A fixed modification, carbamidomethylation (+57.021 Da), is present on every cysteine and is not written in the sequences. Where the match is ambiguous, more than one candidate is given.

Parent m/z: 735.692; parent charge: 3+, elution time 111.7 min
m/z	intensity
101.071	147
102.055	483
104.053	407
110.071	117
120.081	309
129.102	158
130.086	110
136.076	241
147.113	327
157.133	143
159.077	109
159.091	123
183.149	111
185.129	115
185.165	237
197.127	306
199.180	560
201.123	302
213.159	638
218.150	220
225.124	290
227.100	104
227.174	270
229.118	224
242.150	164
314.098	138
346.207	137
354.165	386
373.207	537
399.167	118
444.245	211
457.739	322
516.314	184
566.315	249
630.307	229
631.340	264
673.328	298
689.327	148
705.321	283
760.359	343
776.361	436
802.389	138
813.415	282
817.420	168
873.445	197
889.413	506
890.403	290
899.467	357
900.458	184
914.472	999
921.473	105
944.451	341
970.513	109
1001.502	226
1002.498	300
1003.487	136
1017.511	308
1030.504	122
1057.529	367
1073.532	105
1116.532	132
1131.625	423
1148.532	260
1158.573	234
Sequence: IIAEGGSAGGMLM(ox)GAIANMAPEK
Confidence in the match: 95%
Next best: IIAEGGSAGGMLMGAIANM(ox)APEK (prob. 5%)
Positional isomers that this scan does not fully resolve.
Molecular formula: C92H157N25O31S3; Calculated mass: 2204.0639 Da; Share of listed intensity explained: 32%; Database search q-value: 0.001; Precursor neutral mass: 2204.054 Da; Order not fixed by the main ion series: A3-G10, G14-A15, N18-M19, P21-E22
Matched peaks for the leading candidate:
101.071	147	unknown
102.055	483	imm E
104.053	407	imm M
110.071	117	unknown
120.081	309	unknown
129.102	158	y1-H2O
130.086	110	y1-NH3
136.076	241	unknown
147.113	327	y1
157.133	143	unknown
159.077	109	unknown
159.091	123	unknown
183.149	111	unknown
185.129	115	unknown
185.165	237	unknown
197.127	306	unknown
199.180	560	a2
201.123	302	unknown
213.159	638	unknown
218.150	220	unknown
225.124	290	unknown
227.100	104	unknown
227.174	270	b2
229.118	224	unknown
242.150	164	int. GAI
314.098	138	unknown
346.207	137	unknown
354.165	386	unknown
373.207	537	y3
399.167	118	unknown
444.245	211	y4
457.739	322	unknown
516.314	184	unknown
566.315	249	unknown
630.307	229	unknown
631.340	264	unknown
673.328	298	unknown
689.327	148	y6
705.321	283	unknown
760.359	343	y7
776.361	436	unknown
802.389	138	unknown
813.415	282	b10
817.420	168	unknown
873.445	197	y8
889.413	506	unknown
890.403	290	unknown
899.467	357	unknown
900.458	184	unknown
914.472	999	unknown
921.473	105	unknown
944.451	341	b11
970.513	109	unknown
1001.502	226	y10
1002.498	300	unknown
1003.487	136	unknown
1017.511	308	unknown
1030.504	122	unknown
1057.529	367	b12
1073.532	105	unknown
1116.532	132	unknown
1131.625	423	unknown
1148.532	260	y11
1158.573	234	unknown

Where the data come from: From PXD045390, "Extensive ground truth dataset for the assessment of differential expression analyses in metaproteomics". Peptides were produced with trypsin as the protease. Mass spectrometer Orbitrap Exploris 480, fragmentation HCD.